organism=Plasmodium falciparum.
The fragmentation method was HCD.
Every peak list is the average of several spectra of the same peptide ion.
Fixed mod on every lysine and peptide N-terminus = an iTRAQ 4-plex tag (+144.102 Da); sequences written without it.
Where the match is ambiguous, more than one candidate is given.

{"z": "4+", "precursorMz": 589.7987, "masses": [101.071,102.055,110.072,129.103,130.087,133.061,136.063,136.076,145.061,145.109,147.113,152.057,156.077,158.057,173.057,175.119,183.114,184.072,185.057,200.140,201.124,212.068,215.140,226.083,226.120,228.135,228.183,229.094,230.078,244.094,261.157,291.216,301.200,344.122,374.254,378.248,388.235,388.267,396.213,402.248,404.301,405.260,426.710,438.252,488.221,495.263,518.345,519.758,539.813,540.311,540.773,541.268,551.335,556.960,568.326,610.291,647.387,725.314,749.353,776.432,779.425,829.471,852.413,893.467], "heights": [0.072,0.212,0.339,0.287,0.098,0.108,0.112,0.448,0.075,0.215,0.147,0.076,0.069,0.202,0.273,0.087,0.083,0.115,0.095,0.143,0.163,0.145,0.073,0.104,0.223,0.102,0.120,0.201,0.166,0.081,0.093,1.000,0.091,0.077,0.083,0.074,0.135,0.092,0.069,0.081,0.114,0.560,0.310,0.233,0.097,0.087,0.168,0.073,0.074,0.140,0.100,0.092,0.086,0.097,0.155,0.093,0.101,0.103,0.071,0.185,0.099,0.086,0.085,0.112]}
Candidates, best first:
- NHINNDVSQNNSVEEINK: 99%
Mods: only the fixed ones | Theoretical neutral mass: 2355.1658 Da | Share of listed intensity explained: 39% | Residues the ladder does not order: N1-H2, I3-D6, V7-S8, Q9-S12
Interpreted peaks: [(291.22, "y1 +K"), (405.26, "y2 +N"), (518.35, "y3 +I"), (647.39, "y4 +E"), (776.43, "y5 +E"), (438.25, "y6++ +V"), (396.21, "b2 +NH"), (852.41, "b6"), (426.71, "b6++"), (519.76, "b8++ +VS"), (388.24, "y2-NH3"), (344.12, "int. NND"), (101.07, "Q immonium"), (102.06, "E immonium"), (110.07, "H immonium"), (145.11, "intact tag")]